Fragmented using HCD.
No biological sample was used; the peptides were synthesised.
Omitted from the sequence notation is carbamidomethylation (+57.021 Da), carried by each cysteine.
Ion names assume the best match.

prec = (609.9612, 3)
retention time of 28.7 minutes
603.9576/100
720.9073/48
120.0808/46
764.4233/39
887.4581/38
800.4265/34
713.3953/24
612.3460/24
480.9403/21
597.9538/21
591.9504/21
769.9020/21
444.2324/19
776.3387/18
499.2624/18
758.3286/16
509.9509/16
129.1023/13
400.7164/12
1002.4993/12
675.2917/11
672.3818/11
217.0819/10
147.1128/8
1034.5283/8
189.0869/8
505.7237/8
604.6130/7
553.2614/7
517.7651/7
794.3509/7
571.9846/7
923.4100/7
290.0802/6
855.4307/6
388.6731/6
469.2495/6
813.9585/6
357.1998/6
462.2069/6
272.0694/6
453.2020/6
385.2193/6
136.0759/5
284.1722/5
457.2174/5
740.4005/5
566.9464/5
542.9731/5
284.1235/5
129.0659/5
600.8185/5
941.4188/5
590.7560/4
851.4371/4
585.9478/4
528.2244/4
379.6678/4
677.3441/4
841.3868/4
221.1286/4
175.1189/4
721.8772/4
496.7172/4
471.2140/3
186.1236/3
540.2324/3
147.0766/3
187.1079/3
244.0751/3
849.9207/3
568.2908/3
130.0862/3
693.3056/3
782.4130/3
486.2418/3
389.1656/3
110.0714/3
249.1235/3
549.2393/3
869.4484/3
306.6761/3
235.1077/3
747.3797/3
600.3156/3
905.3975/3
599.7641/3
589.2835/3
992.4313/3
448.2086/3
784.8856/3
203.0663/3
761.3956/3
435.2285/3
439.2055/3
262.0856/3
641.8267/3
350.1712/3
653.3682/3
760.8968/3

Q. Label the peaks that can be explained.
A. 603.9576 [precursor-H2O 3+]; 120.0808 [imm. F]; 887.4581 [y8]; 800.4265 [y7]; 713.3953 [y6]; 612.3460 [y5]; 769.9020 [y14 2+]; 444.2324 [y8 2+]; 776.3387 [b7-H2O]; 499.2624 [y4]; 129.1023 [y1-H2O]; 400.7164 [y7 2+]; 675.2917 [b6-H2O]; 147.1128 [y1]; 1034.5283 [y9]; 189.0869 [ST internal]; 505.7237 [b9-H2O 2+]; 517.7651 [y9 2+]; 794.3509 [b7]; 923.4100 [b8-H2O]; 290.0802 [b2]; 388.6731 [b7-H2O 2+]; 357.1998 [y6 2+]; 462.2069 [b8-H2O 2+]; 272.0694 [b2-H2O]; 385.2193 [y3]; 284.1722 [y2]; 566.9464 [y15 3+]; 941.4188 [b8]; 528.2244 [b5-H2O]; 677.3441 [y12 2+]; 841.3868 [b15 2+]; 221.1286 [FT-CO internal]; 471.2140 [b8 2+]; 186.1236 [GK internal]; 849.9207 [y15 2+]; 568.2908 [y10 2+]; 130.0862 [y1-NH3]; 693.3056 [b6]; 782.4130 [y7-H2O]; 389.1656 [b7-NH3 2+]; 110.0714 [imm. H]; 249.1235 [FT internal]; 549.2393 [b10-H2O 2+]; 869.4484 [y8-H2O]; 306.6761 [y5 2+]; 235.1077 [FS internal]; 599.7641 [b11-H2O 2+]; 761.3956 [y14-NH3 2+]; 435.2285 [y8-H2O 2+]; 262.0856 [a2]; 641.8267 [y11 2+]; 760.8968 [y14-H2O 2+]

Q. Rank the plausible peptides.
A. ECGKAFTFSSTLNTHK
Reliability: very high, 99%